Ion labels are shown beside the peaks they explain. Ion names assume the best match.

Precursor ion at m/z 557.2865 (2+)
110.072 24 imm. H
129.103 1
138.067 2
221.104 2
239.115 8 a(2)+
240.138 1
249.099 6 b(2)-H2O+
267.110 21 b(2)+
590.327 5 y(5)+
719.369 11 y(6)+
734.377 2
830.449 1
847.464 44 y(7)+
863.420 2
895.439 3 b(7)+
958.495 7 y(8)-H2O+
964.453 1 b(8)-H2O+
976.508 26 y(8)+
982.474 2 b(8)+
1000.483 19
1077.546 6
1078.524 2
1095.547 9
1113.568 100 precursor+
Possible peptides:
1. HEKENTRSI | 99%
PTMs: none; Chemical formula: C45H76N16O17; Precursor error: +0.9 ppm; Matched intensity: 85%; Bonds covered: 6 of 8; Source protein: Zinc finger protein 704 (ZNF704, Q6ZNC4); Residues: 46-54; Protein's organism: Homo sapiens; Measured neutral mass: 1112.558 Da; Order taken from the database: N5-R7

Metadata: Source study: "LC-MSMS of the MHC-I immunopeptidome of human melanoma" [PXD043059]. The sample was taken from Homo sapiens. Sample conditions: extract: MHC class I immunoprecipitated peptides. The peptides went into the measurement without being digested by a protease. Source instrument: orbitrap.